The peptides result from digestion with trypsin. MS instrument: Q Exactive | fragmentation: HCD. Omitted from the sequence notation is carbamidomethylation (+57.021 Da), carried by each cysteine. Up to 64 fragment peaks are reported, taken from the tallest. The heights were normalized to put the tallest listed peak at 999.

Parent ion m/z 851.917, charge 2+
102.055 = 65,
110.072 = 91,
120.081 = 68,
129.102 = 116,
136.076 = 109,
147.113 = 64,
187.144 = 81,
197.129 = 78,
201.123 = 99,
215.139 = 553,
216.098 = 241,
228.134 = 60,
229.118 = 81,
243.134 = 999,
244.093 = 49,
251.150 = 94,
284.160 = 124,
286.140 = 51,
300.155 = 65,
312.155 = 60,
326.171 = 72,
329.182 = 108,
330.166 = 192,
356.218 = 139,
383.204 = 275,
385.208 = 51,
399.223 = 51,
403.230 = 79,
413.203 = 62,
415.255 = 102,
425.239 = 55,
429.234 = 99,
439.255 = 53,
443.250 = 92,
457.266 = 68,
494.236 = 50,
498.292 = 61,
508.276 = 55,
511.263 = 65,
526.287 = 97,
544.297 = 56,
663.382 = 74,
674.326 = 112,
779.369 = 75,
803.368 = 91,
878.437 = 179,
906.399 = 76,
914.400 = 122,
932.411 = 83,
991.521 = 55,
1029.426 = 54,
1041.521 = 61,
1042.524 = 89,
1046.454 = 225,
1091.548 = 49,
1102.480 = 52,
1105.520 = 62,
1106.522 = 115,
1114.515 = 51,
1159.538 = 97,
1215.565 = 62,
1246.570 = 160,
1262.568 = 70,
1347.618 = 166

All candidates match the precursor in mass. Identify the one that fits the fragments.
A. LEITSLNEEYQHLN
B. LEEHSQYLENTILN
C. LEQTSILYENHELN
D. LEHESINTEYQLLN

A. Series b and y, matched ions: 13 for A, 1 for B, 1 for C and 1 for D.

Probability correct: 99%
Labelled peaks: y3+ +HLN (383.204) | y4+ +Q (511.263) | y5+ +Y (674.326) | y6+ +E (803.368) | y7+ +E (932.411) | y8+ +N (1046.454) | y9+ +L (1159.538) | y10+ +S (1246.570) | y11+ +T (1347.618) | b2+ +LE (243.134) | b3+ +I (356.218) | b4+ +T (457.266) | b5+ +S (544.297) | y2-H2O+ (228.134) | y2-NH3+ (229.118) | y4-NH3+ (494.236) | y7-H2O+ (914.400) | y8-NH3+ (1029.426) | b4-H2O+ (439.255) | b5-H2O+ (526.287) | a2+ (215.139) | internal-SL (201.123) | internal-NE-CO (216.098) | internal-NE (244.093) | internal-HL (251.150) | internal-ITSL (415.255) | Imm-E (102.055) | Imm-H (110.072) | Imm-Y (136.076)